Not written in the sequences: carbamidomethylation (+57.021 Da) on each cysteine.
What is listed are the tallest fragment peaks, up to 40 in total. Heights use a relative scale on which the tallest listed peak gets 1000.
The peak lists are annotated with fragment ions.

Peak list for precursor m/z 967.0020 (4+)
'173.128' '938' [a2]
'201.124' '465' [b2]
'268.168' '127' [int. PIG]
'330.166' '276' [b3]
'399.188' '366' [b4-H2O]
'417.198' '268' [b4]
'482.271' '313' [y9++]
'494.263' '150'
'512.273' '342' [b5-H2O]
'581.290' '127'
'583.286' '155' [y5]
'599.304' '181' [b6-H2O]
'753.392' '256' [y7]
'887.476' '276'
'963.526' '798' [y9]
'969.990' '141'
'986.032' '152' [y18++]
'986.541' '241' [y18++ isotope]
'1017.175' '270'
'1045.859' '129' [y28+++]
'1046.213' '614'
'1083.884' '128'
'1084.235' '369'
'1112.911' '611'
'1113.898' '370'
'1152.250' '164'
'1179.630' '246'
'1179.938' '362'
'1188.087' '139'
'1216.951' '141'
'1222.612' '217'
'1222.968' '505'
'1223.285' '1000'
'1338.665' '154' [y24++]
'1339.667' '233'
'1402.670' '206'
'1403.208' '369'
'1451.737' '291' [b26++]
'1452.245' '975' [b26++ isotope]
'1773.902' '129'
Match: SIESISLSFPKPCSDFVVVPVHETFVPIGLTSYGR - 90%
Chemical formula: C178H274N42O52S
Calculated mass: 3863.9808 Da
Precursor mass error: -0.5 ppm
Intensity explained: 49%
Backbone bonds with an ion: 9 of 34
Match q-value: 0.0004
Taxon: Schizosaccharomyces pombe
Precursor neutral mass: 3863.979 Da
Residues the ladder does not order: S1-I2, I5-L7, S8-K11, P12-V17, V18-V26, P27-I28, G29-L30, T31-R35

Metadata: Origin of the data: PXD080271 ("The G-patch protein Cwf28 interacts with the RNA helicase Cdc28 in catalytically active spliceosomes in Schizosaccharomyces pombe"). Organism: Schizosaccharomyces pombe. The sample: strain: h- cwf28-TAP::KanMX4; genotype: Cwf28 C-terminally TAP-tagged; material: tandem affinity purification eluate from cells; treatment: bait: Cwf28-TAP; medium: YE + 5S, 32 °C; extract: tandem affinity purification, tryptic digest. The digest was prepared with trypsin. Spectra were acquired by HCD fragmentation; the instrument was LTQ Orbitrap Elite.